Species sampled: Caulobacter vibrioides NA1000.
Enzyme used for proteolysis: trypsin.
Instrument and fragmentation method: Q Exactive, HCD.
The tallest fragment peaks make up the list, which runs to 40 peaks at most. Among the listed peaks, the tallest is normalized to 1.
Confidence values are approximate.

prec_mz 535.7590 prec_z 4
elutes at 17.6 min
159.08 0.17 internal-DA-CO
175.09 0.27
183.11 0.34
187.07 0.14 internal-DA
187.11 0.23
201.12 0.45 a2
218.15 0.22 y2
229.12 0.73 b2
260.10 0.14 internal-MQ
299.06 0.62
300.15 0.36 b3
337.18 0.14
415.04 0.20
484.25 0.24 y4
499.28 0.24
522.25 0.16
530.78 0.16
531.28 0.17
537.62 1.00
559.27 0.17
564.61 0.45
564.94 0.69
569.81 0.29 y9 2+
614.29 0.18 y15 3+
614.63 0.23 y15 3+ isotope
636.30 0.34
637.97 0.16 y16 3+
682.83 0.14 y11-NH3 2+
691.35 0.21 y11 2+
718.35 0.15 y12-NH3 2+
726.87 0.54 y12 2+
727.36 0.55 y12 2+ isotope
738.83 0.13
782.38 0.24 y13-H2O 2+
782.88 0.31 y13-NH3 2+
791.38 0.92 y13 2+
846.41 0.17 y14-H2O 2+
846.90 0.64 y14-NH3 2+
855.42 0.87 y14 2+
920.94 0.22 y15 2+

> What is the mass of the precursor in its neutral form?
2139.007 Da; that is (m/z − 1.00728) times 4.

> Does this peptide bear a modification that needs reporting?
No modifications to list.

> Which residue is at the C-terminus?
K, lysine.

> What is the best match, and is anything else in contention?
LDAMQEAQDQVRRDHEAK
Confidence in the match: confident, 99%
Could also be: none in contention